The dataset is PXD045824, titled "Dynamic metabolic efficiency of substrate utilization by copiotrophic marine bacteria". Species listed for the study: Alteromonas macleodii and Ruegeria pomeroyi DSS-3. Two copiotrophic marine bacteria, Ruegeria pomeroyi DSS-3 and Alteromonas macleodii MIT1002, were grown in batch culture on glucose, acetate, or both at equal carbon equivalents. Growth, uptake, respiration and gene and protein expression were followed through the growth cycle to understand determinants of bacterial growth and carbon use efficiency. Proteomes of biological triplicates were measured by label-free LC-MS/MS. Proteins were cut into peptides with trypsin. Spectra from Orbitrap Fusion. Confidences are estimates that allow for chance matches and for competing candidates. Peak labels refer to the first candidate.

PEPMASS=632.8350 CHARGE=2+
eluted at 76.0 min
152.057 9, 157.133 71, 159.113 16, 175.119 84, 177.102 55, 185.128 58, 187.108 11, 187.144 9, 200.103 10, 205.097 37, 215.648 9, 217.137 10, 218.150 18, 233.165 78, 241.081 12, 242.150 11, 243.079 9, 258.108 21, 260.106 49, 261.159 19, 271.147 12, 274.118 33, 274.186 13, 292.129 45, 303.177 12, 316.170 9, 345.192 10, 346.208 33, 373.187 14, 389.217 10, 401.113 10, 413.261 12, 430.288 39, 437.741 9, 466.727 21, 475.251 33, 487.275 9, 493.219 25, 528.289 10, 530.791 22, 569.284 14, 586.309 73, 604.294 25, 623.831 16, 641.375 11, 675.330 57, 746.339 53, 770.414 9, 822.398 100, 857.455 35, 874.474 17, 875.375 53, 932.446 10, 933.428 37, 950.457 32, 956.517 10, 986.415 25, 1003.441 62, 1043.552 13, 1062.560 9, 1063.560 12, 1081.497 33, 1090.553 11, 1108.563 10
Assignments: 175.119 = y1 +R | 430.288 = y3 +VR | 874.474 = y7 | 437.741 = y7++ | 487.275 = y8++ +V | 530.791 = y9++ +S | 205.097 = b2 +GF | 292.129 = b3 +S | 1090.553 = b10 | 413.261 = y3-NH3 | 528.289 = y4-NH3 | 641.375 = y5-NH3 | 770.414 = y6-NH3 | 857.455 = y7-NH3 | 956.517 = y8-NH3 | 1043.552 = y9-NH3 | 274.118 = b3-H2O | 373.187 = b4-H2O | 177.102 = a2 | 1062.560 = a10 | 623.831 = parent-H2O++ | 1063.560 = a10 M+1
What it could be:
* GFSVSELDVRR, 99%
Mods: none
Calculated mass: 1263.6571 Da
Mass error: -1.3 ppm
Share of listed intensity explained: 30%
Bonds covered: 5 of 10
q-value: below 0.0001
From protein: Tellurite resistance protein (SPO2986, Q5LP64)
Taxon: Ruegeria pomeroyi
Measured neutral mass: 1263.655 Da
Apparently also in the isolation window: ALMQFAEEGAAK (2+), giving 185.128 = b2 | 218.150 = y2 | 316.170 = b3 | 346.208 = y4 | 475.251 = y5 | 604.294 = y6 | 675.330 = y7 | 822.398 = y8 | 950.457 = y9 | 1081.497 = y10